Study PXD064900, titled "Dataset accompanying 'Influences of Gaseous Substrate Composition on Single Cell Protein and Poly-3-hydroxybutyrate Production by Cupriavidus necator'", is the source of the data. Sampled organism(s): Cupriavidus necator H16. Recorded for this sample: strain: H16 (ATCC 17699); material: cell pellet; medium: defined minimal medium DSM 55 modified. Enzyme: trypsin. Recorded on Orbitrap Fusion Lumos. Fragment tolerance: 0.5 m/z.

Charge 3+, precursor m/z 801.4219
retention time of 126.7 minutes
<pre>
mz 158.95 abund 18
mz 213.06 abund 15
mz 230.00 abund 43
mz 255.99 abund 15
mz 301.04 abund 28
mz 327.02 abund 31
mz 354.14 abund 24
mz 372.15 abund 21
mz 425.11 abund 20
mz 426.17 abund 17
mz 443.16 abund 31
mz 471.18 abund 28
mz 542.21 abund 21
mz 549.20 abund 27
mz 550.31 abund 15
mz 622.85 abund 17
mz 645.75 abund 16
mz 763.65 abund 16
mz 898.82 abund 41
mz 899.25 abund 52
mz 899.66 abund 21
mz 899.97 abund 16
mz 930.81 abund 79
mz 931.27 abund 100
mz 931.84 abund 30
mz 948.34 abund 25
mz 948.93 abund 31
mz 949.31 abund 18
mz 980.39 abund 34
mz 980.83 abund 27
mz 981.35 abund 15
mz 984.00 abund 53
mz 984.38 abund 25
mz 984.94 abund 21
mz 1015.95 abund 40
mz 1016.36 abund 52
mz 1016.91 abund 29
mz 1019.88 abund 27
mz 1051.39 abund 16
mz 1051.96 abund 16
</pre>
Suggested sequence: TGAAAAVGLVM(+15.99)PELDGRLDGFAVR (confidence 90%)
Modifications: oxidation on M11
Calculated monoisotopic mass: 2401.2424 Da
Mass error: +0.6 ppm
Explained intensity: 41%
Cleavages seen: 7 of 23
Neutral mass: 2401.244 Da
Stretches of unproven order: T1-G2, G8-D19, G20-R24
Peaks accounted for:
ion	m/z
y17²⁺	931.27
y19²⁺	1016.36
b3	230.00
y18²⁺	980.39
y3-H2O	327.02
b6	443.16
b4	301.04
y5	549.20
b5-H2O	354.14
b5	372.15
b7	542.21
b6-H2O	425.11
b2	158.95
y20²⁺	1051.96
y2-H2O	255.99